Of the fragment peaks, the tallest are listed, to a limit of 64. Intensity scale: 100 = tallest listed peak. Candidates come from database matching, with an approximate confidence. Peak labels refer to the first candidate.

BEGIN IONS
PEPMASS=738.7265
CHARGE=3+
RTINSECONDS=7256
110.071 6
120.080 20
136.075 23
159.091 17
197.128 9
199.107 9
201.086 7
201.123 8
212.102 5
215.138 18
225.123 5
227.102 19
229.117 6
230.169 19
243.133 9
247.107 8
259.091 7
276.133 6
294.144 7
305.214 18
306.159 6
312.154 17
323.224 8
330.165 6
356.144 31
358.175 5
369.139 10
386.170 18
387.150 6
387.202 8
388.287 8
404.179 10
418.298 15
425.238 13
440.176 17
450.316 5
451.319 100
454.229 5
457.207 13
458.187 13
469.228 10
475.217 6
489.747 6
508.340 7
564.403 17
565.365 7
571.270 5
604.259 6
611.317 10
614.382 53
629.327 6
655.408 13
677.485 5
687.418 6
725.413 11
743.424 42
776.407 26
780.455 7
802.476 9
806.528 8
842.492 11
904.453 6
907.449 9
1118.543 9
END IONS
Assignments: 451.32 is y1; 614.38 is y2; 743.42 is y3; 842.49 is y4; 243.13 is b2; 330.17 is b3; 629.33 is b5; 904.45 is b7; 725.41 is y3-H2O; 225.12 is b2-H2O; 312.15 is b3-H2O; 425.24 is b4-H2O; 611.32 is b5-H2O; 215.14 is a2; 199.11 is internal PE-CO; 201.12 is internal IS; 227.10 is internal PE; 229.12 is internal VE; 259.09 is internal EE; 276.13 is internal FQ; 356.14 is internal PEE; 387.20 is internal SLW; 469.23 is internal PEEL; 120.08 is imm(F); 136.08 is imm(Y); 159.09 is imm(W); 305.21 is intact tag
Leading candidate: EISLWFQPEELVEYK[TMTpro] - 0.99
Matched intensity: 59%
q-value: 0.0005
Measured neutral mass: 2213.158 Da

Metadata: Sample source (organism): Mus musculus. Conditions of this sample: material: chondrocytes; extract: total protein (unenriched); fraction: 11. The proteins had been digested by trypsin. The instrument used was Orbitrap Fusion Lumos.